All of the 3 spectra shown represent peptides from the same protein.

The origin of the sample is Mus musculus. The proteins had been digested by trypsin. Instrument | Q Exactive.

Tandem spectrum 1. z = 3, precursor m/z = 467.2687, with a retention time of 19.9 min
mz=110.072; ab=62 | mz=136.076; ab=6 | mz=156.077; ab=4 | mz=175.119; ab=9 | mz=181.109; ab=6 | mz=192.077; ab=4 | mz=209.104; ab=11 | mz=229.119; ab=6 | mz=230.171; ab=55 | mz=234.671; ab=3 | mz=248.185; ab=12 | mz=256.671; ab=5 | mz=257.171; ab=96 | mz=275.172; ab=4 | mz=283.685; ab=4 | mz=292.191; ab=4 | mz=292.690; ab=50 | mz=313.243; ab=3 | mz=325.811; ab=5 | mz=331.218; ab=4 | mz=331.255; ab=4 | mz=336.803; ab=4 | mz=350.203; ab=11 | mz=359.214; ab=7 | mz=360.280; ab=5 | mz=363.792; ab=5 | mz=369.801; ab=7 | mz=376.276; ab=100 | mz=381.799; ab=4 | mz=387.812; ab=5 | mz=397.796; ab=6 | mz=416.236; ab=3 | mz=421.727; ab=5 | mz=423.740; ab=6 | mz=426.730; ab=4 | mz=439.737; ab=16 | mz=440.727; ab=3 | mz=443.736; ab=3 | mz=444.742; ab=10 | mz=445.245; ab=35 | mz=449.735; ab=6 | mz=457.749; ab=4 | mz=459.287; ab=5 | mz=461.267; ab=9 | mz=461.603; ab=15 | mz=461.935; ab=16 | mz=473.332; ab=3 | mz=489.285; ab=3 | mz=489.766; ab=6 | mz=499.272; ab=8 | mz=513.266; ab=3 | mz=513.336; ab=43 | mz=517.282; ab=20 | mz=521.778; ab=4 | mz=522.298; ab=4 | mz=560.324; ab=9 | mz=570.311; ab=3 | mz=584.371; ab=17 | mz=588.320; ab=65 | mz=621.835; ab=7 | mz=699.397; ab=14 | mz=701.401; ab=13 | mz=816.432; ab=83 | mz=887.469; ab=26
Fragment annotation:
y1	376.276
y2	513.336
y2^2	257.171
y3	584.371
y3^2	292.690
y4	699.397
y4^2	350.203
b1	359.214
b2	416.236
b3	517.282
b4	588.320
b5	701.401
b6	816.432
b7	887.469
b3-H2O	499.272
b4-H2O	570.311
a1	331.218
a3	489.285
a4	560.324
parent-H2O^3	461.267
int(AH-CO)	181.109
int(AH)	209.104
int(LD)	229.119
H immonium	110.072
whole tag	230.171
parent-H2O^3+i	461.603
parent-H2O^3+2i	461.935
Putative peptide: [TMT6plex]-EGTALDAHK[TMT6plex]
Posterior probability: 99%

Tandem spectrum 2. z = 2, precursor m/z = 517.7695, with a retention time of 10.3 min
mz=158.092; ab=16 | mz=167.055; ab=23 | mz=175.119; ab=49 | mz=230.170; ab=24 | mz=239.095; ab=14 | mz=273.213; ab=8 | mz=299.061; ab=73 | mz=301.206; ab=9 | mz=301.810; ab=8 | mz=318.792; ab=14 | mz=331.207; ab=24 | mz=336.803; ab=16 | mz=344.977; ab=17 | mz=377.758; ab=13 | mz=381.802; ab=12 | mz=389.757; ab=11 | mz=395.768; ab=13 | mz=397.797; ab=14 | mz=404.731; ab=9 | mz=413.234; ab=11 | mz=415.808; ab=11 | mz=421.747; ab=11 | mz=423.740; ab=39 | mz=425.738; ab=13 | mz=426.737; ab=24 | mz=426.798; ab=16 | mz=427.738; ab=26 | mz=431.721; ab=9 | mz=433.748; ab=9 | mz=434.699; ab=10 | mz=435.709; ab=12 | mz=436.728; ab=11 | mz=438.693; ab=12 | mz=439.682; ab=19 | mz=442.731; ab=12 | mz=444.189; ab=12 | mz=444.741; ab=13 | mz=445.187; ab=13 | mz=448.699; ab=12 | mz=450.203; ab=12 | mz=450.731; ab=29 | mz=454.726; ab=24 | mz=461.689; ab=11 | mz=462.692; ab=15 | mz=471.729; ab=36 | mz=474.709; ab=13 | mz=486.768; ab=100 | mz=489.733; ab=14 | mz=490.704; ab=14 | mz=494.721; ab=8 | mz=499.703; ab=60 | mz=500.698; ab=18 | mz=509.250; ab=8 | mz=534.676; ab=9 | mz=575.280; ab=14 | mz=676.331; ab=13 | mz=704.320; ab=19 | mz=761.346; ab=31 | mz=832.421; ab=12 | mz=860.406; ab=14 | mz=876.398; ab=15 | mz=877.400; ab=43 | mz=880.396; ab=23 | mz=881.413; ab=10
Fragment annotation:
y1	175.119
y3	331.207
b1	301.206
b3	575.280
b4	704.320
b5	761.346
b6	860.406
y1-NH3	158.092
a1	273.213
parent-NH3^2	509.250
whole tag	230.170
Putative peptide: [TMT6plex]-AC[Carbamidomethyl]NEGVR
Posterior probability: 90%

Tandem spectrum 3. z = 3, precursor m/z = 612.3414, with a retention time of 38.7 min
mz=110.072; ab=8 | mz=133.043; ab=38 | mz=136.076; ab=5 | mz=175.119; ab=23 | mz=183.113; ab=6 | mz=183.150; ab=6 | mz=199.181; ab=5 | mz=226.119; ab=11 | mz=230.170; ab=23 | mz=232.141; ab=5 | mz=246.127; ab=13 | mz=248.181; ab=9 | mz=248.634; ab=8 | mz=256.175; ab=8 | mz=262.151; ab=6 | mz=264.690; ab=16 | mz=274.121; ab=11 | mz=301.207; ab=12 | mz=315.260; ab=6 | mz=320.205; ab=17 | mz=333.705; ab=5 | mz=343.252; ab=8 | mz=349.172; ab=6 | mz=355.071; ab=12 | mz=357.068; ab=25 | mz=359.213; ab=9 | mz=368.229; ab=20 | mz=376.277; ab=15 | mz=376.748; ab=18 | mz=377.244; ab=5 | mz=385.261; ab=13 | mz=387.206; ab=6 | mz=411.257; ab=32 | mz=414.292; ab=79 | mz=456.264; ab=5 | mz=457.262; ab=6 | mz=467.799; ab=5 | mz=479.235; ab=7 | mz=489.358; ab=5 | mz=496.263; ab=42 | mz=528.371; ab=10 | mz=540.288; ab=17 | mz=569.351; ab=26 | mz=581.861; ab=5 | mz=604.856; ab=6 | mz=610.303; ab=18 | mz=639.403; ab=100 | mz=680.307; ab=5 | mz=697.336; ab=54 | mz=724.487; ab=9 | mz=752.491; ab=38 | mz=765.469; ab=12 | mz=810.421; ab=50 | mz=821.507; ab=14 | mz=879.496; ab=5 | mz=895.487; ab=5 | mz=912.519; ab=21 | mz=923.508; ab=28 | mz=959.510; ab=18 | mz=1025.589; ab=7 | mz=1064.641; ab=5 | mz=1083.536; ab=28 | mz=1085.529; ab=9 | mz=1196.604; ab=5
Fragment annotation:
y1	175.119
y2	262.151
y4	496.263
y4^2	248.634
y5	610.303
y6	697.336
y6^2	349.172
y7	810.421
y8	923.508
y9	1083.536
b1	301.207
b2	414.292
b4	639.403
b5	752.491
b6	912.519
b7	1025.589
y4-NH3	479.235
y6-NH3	680.307
b6-NH3	895.487
a5	724.487
int(PQ)	226.119
int(IC[Carbamidomethyl]-CO)	246.127
int(IC[Carbamidomethyl])	274.121
int(IC[Carbamidomethyl]L)	387.206
H immonium	110.072
C(cam) immonium	133.043
whole tag	230.170
Putative peptide: [TMT6plex]-ALPQIC[Carbamidomethyl]LLSNPHSR
Posterior probability: 99%

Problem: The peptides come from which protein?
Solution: Ephexin-1 (Ngef, Q8CHT1).

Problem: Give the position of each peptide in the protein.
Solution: ALPQICLLSNPHSR (235-248), EGTALDAHK (437-445), ACNEGVR (453-459).

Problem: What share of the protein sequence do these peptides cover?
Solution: 30 of 710 amino acid residues (4%).